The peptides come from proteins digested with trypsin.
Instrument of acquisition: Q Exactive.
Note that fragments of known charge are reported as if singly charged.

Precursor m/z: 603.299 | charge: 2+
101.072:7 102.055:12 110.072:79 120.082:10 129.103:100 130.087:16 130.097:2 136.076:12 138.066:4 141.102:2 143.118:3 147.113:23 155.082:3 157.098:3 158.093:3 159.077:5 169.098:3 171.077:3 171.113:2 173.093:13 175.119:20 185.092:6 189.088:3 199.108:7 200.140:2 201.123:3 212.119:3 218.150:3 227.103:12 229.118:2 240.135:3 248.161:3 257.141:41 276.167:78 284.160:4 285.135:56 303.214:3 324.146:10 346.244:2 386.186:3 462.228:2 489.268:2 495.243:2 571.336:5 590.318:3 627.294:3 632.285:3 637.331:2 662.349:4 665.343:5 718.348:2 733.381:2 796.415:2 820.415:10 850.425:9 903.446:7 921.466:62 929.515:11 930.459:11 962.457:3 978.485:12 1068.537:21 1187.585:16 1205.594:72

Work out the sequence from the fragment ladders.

Neutral mass 1204.583 Da (precursor m/z 603.299, 2+).

In the y series, reading runs from the C-terminus and begins at water plus a proton (19.018):
y1 175.119: +156.101 = R
y2 276.167: +101.048 = T
y(n) 462.228: +186.061 = a gap that may be W, or A + D, or E + G (this step gives no order)
y(n) 662.349: +200.121 = a gap that may be L/I + S, or T + V (this step gives no order)
y(n) 733.381: +71.032 = A
y(n) 820.415: +87.034 = S
y(n) 921.466: +101.051 = T
y(n) 1068.537: +147.071 = F
Delta (MH+ - last y): 137.05 = H

b-ion ladder, read starting at the N-terminus, from a single proton (1.007):
b2 285.135: +284.128 = a gap that may be F + H (this step gives no order)
b3 386.186: +101.051 = T

Result: HFTSA{200.121}{186.061}TR, incomplete where a mass is shown.

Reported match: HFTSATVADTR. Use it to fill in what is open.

- TV: calculated 200.116, observed 200.121
- AD: calculated 186.064, observed 186.061
Whole peptide: calculated 1204.584 Da, measured 1204.583.

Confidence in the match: near certain
Labelled peaks: 110.072 is immonium H; 276.167 is y2+; 1205.594 is precursor+; 921.466 is y9+; 285.135 is b2+; 257.141 is a2+; 1068.537 is y10+; 175.119 is y1+; 173.093 is internal AT; 120.082 is immonium F; 820.415 is y8+; 159.077 is internal SA; 662.349 is y6+; 158.093 is y1-NH3+; 201.123 is internal TV; 189.088 is internal TS; 155.082 is internal AT-H2O; 171.077 is internal TS-H2O; 143.118 is internal VA-CO; 386.186 is b3+; 627.294 is b6-H2O+; 171.113 is internal VA; 733.381 is y7+; 462.228 is y4+